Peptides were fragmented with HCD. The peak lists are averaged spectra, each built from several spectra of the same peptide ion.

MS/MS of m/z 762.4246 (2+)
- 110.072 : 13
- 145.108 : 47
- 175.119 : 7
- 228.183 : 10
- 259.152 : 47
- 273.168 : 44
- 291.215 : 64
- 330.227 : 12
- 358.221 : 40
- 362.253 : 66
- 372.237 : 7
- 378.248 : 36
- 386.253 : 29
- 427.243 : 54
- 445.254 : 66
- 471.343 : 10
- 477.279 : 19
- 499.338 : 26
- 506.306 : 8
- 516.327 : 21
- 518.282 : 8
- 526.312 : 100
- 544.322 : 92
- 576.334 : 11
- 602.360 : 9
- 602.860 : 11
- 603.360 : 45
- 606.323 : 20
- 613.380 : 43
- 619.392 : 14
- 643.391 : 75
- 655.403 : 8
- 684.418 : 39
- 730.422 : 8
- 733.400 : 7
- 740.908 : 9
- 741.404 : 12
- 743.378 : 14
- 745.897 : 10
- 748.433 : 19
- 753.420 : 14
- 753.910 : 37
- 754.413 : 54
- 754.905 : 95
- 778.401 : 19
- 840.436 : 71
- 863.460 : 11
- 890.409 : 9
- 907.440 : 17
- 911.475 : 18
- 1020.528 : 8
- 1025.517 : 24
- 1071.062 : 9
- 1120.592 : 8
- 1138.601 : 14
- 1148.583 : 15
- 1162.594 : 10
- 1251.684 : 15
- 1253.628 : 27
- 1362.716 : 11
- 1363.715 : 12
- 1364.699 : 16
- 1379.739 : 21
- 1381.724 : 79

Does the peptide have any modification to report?
Reportable modification: yes; an iTRAQ 4-plex tag on the N-terminus and an iTRAQ 4-plex tag on K11.

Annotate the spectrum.
  291.215 y1 +K[iTRAQ4plex]
  362.253 y2 +A
  477.279 y3 +D
  606.323 y4 +E
  743.378 y5 +H
  840.436 y6 +P
  911.475 y7 +A
  1025.517 y8 +N
  1138.601 y9 +L
  1251.684 y10 +L
  273.168 b1 +[iTRAQ4plex]-Q
  386.253 b2 +L
  499.338 b3 +L
  613.380 b4 +N
  684.418 b5 +A
  1162.594 b9
  1120.592 y9-H2O
  471.343 a3
  753.420 parent-H2O^2+
  753.910 parent-NH3^2+
  110.072 Imm-H
  145.108 tag ion
  754.413 parent-NH3^2+ 13C
  754.905 parent-NH3^2+ 13C2

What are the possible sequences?
[iTRAQ4plex]-QLLNAPHEDAK[iTRAQ4plex] (prob. 0.99)

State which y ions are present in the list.
y1, y2, y3, y4, y5, y6, y7, y8, y9 and y10.

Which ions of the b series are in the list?
b1, b2, b3, b4, b5 and b9.

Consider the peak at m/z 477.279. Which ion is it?
The peak at m/z 477.279 is y3: the last 3 residues (DAK), charge 1+.